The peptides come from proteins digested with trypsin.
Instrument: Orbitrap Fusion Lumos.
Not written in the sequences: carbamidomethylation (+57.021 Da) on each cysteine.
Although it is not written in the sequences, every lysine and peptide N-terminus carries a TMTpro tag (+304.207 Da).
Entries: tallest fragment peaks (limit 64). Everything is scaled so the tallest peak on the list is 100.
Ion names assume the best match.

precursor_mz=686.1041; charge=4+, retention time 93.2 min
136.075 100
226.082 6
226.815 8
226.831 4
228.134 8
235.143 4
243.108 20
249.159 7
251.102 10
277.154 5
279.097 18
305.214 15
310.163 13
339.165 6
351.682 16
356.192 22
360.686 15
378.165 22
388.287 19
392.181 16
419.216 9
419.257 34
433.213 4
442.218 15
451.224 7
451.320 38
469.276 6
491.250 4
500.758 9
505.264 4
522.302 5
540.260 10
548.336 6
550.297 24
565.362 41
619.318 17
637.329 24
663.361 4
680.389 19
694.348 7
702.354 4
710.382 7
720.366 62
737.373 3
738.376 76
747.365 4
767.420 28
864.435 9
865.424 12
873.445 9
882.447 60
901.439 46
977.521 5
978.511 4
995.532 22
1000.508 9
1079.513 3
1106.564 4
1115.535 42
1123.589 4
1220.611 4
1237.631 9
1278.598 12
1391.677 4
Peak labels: {"y1": 451.320, "y2": 565.362, "y3": 680.389, "y4": 767.420, "y5": 882.447, "y6": 995.532, "y7": 1123.589, "y8": 1237.631, "y8²⁺": 619.318, "b1": 419.257, "b2": 550.297, "b3": 637.329, "b4": 738.376, "b5": 901.439, "b6": 1000.508, "b7": 1115.535, "b8": 1278.598, "b9": 1391.677, "y2-NH3": 548.336, "y3-NH3": 663.361, "y5-H2O": 864.435, "y5-NH3": 865.424, "y5-NH3²⁺": 433.213, "y6-H2O": 977.521, "y6-NH3": 978.511, "y7-NH3": 1106.564, "y8-NH3": 1220.611, "b4-H2O": 720.366, "a2": 522.302, "a4": 710.382, "a5": 873.445, "internal-IN": 228.134, "internal-NQ": 243.108, "internal-YI-CO": 249.159, "internal-DY-CO": 251.102, "internal-YI": 277.154, "internal-DY": 279.097, "internal-INQ": 356.192, "internal-YVD": 378.165, "internal-DYI": 392.181, "internal-IINQ": 469.276, "internal-VDYI": 491.250, "internal-DYII": 505.264, "Y immonium": 136.075, "cleaved tag": 305.214}
Peptide matches:
  NMSTYVDYIINQIDSDNK, very strong, 99%
PTMs: only the fixed ones | Monoisotopic mass: 2740.3875 Da | Precursor error: -0.1 ppm | Bond coverage: 17 of 17 | Residues the ladder does not order: none